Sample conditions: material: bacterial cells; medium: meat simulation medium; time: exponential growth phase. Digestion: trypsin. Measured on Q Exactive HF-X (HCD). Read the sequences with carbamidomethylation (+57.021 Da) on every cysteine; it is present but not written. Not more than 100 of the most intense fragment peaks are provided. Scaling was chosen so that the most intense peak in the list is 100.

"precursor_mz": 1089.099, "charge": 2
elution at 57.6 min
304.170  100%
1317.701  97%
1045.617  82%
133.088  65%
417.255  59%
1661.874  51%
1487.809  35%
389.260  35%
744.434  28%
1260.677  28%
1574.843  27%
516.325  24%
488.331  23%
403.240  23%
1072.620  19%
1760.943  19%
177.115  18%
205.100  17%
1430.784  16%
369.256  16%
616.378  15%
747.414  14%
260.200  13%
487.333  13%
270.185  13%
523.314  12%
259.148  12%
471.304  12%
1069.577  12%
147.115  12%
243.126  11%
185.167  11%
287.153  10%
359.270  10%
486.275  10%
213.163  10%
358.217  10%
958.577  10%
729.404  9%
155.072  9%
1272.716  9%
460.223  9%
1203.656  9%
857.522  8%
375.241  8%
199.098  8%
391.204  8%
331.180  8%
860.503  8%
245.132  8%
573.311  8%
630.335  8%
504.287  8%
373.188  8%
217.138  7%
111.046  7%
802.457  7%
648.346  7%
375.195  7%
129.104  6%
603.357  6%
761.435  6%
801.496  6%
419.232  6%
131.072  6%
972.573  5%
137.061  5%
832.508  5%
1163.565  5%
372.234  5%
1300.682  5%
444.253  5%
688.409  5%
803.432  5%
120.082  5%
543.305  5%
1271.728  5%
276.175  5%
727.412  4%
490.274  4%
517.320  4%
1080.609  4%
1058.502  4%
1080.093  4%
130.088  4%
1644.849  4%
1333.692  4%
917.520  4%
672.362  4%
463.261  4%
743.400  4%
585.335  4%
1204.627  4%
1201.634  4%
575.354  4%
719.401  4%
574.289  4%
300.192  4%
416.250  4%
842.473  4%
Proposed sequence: FGVIVSSGIGGMNTIQEQVIK (99%)
Molecular formula: C96H161N25O30S; Backbone bonds with an ion: 19 of 20; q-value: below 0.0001; Precursor neutral mass: 2176.183 Da; Order taken from the database: F1-G2
Fragment annotation:
147.115	y1
260.200	y2
359.270	y3
487.333	y4
616.378	y5
744.434	y6
857.522	y7
958.577	y8
1072.620	y9
1203.656	y10
1260.677	y11
1317.701	y12
1430.784	y13
1487.809	y14
1574.843	y15
1661.874	y16
1760.943	y17
205.100	b2
304.170	b3
417.255	b4
516.325	b5
603.357	b6
747.414	b8
860.503	b9
917.520	b10
129.104	y1-H2O
130.088	y1-NH3
727.412	y6-NH3
1300.682	y12-NH3
1644.849	y16-NH3
729.404	b8-H2O
276.175	a3
389.260	a4
488.331	a5
832.508	a9
1080.093	parent-H2O^2+
185.167	int(VI-CO)
213.163	int(VI)
270.185	int(GVI)
369.256	int(GVIV)
120.082	Imm-F